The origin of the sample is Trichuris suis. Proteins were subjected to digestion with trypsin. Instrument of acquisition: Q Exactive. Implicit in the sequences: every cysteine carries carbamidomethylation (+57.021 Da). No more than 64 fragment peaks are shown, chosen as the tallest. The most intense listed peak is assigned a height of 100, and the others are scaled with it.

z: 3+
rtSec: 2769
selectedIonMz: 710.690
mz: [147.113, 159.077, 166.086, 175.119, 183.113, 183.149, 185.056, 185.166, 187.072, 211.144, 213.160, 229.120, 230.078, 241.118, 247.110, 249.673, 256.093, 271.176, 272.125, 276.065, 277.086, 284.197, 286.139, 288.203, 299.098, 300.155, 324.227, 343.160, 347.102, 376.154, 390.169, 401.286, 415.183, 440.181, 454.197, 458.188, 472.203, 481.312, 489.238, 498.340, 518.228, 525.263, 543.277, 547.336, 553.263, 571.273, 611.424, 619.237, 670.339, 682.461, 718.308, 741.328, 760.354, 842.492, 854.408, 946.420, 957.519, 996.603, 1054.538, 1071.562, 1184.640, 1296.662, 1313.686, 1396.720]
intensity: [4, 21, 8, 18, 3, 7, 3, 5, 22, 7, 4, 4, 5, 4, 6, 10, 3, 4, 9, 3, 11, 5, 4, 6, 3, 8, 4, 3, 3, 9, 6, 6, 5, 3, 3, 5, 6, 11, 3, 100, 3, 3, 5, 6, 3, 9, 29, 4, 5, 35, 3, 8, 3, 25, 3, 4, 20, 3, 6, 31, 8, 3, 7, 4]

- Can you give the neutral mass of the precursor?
  With 1.00728 as the proton mass, (m/z − 1.00728) × 3 = 2129.048 Da.

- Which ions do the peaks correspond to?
    175.12 y1+ +R
  288.20 y2+ +L
  401.29 y3+ +L
  498.34 y4+ +P
  249.67 y4++
  611.42 y5+ +L
  682.46 y6+ +A
  842.49 y7+ +C
  957.52 y8+ +D
  1071.56 y9+ +N
  1184.64 y10+ +L
  1313.69 y11+ +E
  187.07 b2+ +DA
  300.16 b3+ +L
  415.18 b4+ +D
  472.20 b5+ +G
  571.27 b6+ +V
  670.34 b7+ +V
  946.42 b9+ +M(+15.99)E
  271.18 y2-NH3+
  481.31 y4-NH3+
  1054.54 y9-NH3+
  1296.66 y11-NH3+
  1396.72 y12-CH4SO+
  454.20 b5-H2O+
  553.26 b6-H2O+
  159.08 a2+
  543.28 a6+
  183.15 internal LP-CO
  211.14 internal LP
  229.12 internal LD
  230.08 internal ND
  247.11 internal VM(+15.99)
  272.13 internal DGV
  276.07 internal DC
  277.09 internal M(+15.99)E
  286.14 internal LDG
  324.23 internal LPL
  343.16 internal LND
  347.10 internal DCA
  376.15 internal VM(+15.99)E
  390.17 internal M(+15.99)EL
  489.24 internal VM(+15.99)EL

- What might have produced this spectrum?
  DALDGVVM(+15.99)ELNDCALPLLR - high, 99%

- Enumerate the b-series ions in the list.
  b2, b3, b4, b5, b6, b7 and b9.

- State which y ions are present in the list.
  y1, y2, y3, y4, y5, y6, y7, y8, y9, y10 and y11.

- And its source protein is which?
  Malate dehydrogenase (M513_08209, A0A085N797), residues 48 to 66.